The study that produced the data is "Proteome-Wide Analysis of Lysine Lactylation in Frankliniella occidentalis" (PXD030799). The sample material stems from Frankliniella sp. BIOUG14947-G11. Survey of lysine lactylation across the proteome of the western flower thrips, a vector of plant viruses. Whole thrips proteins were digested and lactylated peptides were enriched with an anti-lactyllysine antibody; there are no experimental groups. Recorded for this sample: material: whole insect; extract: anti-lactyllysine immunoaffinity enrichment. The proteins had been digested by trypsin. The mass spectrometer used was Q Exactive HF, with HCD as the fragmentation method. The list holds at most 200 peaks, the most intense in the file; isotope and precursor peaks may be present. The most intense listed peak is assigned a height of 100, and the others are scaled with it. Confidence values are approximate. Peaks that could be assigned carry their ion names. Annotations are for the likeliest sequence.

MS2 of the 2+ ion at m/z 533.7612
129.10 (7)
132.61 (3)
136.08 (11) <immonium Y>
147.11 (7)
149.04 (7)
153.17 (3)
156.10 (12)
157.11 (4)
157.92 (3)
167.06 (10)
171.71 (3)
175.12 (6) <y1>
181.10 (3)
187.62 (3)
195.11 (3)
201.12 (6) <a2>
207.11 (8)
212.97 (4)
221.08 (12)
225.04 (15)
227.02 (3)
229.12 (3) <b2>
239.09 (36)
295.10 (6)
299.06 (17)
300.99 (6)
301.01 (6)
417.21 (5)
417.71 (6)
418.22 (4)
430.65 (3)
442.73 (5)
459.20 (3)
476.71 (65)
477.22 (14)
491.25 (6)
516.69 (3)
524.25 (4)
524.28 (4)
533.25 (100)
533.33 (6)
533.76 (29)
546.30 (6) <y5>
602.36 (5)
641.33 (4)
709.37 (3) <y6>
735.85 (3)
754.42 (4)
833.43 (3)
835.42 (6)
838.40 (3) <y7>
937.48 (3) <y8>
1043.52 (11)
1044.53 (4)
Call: EVEYGGGK(lac)R
Conf.: 40%
Alternative assignments: -